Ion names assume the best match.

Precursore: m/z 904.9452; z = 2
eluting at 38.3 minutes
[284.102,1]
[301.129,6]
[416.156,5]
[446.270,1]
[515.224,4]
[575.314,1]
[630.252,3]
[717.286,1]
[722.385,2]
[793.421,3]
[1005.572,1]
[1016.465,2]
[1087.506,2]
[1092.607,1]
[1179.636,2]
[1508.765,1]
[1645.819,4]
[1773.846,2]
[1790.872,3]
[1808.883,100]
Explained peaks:
446.270,y4
575.314,y5 +E
722.385,y6 +F
793.421,y7 +A
1005.572,y9 +VL
1092.607,y10 +S
1179.636,y11 +S
1508.765,y14 +DVD
1645.819,y15 +H
301.129,b2 +YH
416.156,b3 +D
515.224,b4 +V
630.252,b5 +D
717.286,b6 +S
1016.465,b9 +SVL
1087.506,b10 +A
1808.883,precursor
Putative peptide: YHDVDSSVLAFEIASR
Confidence: 99%
Mods: none | Precursor error: +1.0 ppm | Bonds covered: 11 of 15 | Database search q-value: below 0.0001 | Protein: Elongation factor G (fusA, B8H414) | Taxon: Caulobacter vibrioides

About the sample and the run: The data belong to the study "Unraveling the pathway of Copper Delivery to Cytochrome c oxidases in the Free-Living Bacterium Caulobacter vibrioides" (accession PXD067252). Organism of origin: Caulobacter vibrioides NA1000. Sample conditions: strain: NA1000; material: whole cells. The digestion used trypsin. Instrument: timsTOF Pro.